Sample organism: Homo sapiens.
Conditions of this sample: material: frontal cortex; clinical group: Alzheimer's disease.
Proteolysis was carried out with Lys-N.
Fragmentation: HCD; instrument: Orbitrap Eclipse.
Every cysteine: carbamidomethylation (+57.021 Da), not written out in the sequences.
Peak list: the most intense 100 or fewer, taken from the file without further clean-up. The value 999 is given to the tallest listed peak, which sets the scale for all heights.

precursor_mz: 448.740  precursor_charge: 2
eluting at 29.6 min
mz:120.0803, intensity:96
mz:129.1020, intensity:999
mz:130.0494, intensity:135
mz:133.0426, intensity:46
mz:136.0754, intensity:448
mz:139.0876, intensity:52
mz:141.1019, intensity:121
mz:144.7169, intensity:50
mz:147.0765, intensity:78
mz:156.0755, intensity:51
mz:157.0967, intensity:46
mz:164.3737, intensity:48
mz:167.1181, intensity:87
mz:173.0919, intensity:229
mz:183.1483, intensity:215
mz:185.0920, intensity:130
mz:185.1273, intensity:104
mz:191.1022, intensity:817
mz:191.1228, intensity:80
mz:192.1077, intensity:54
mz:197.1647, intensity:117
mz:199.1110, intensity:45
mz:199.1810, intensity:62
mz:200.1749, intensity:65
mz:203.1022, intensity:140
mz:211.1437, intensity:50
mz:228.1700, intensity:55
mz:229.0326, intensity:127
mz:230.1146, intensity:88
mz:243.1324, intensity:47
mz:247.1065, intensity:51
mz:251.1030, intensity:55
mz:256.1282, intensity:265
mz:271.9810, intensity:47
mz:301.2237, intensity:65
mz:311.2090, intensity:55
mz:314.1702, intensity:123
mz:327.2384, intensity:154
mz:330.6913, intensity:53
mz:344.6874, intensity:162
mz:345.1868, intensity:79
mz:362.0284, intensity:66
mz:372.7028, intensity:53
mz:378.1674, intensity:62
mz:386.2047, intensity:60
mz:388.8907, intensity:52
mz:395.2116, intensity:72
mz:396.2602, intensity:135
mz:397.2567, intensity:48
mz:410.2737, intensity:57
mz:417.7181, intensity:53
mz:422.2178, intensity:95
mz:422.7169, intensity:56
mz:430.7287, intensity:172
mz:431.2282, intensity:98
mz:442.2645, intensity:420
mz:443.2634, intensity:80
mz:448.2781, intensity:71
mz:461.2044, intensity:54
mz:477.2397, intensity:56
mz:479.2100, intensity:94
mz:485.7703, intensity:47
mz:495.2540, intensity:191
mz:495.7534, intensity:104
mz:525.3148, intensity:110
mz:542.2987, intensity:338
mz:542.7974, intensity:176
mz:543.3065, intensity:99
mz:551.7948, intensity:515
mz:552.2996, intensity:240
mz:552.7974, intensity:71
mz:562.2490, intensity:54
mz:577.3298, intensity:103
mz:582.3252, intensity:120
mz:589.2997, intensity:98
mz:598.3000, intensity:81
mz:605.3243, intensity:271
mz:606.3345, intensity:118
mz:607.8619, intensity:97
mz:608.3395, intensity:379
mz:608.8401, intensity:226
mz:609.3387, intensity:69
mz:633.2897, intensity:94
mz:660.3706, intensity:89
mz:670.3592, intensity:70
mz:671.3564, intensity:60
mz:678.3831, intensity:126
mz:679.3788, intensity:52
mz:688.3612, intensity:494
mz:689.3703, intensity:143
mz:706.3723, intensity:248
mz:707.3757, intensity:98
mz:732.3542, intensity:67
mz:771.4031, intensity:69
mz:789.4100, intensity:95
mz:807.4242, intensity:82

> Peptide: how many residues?
Number of residues: 8.

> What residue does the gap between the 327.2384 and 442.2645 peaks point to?
That is a gap of 115.0261, so it matches aspartate (D) (residue mass 115.0269).

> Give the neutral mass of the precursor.
Neutral mass = 2 × (m/z − 1.00728) = 895.465 Da.

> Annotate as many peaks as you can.
imm(Y) at 136.0754, y_2-H2O at 173.0919, y_2 at 191.1022, y_2 iso1 at 192.1077, a_2 at 200.1749, b_2-NH3 at 211.1437, b_2 at 228.1700, int(VVD) at 314.1702, b_3 at 327.2384, b_6-H2O 2+ at 344.6874, b_6-H2O 2+ iso1 at 345.1868, int(VDY) at 378.1674, b_7-H2O 2+ at 395.2116, b_4 at 442.2645, b_4 iso1 at 443.2634, int(VDYT) at 479.2100, a_5 at 577.3298, b_5 at 605.3243, a_6 at 678.3831, b_6-H2O at 688.3612, b_6-H2O iso1 at 689.3703, b_6 at 706.3723, b_6 iso1 at 707.3757, b_7-H2O at 789.4100, b_7 at 807.4242

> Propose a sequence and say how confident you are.
KVVDYTTA
Chance of being right: 99%

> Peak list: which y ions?
y2.

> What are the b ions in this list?
b2, b3, b4, b5, b6 and b7.

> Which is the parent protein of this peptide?
Ras-related protein Rab-1A (RAB1A, P62820), residues 132 to 139.